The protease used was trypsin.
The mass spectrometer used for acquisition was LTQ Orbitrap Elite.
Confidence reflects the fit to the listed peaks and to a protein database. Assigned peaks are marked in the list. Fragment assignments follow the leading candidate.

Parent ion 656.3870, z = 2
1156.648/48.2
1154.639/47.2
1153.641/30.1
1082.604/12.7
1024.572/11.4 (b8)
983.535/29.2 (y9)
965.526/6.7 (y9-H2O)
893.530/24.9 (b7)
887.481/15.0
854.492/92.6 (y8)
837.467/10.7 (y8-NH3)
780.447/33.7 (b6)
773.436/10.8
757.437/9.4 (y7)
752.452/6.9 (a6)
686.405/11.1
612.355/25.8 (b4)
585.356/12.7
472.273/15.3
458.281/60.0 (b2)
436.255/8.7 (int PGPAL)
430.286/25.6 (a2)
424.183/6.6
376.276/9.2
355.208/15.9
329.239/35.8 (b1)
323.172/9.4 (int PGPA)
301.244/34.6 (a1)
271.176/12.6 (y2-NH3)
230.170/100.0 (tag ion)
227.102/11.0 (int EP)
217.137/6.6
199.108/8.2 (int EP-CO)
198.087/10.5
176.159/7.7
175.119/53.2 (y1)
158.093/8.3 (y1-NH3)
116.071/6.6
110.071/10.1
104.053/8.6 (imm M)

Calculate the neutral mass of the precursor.
The expression (m/z − 1.00728) × 2 evaluates to 1310.759 Da.

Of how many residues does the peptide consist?
Residue count: 10.

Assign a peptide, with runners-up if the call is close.
(tmt)-VEPGPALMLR [99%]

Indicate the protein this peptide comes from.
Phosphoribosylformylglycinamidine synthase (Pfas, D4AB17), residues 1210 to 1219.

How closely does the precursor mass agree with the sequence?
theoretical_mz=656.3864; error=+0.8 ppm.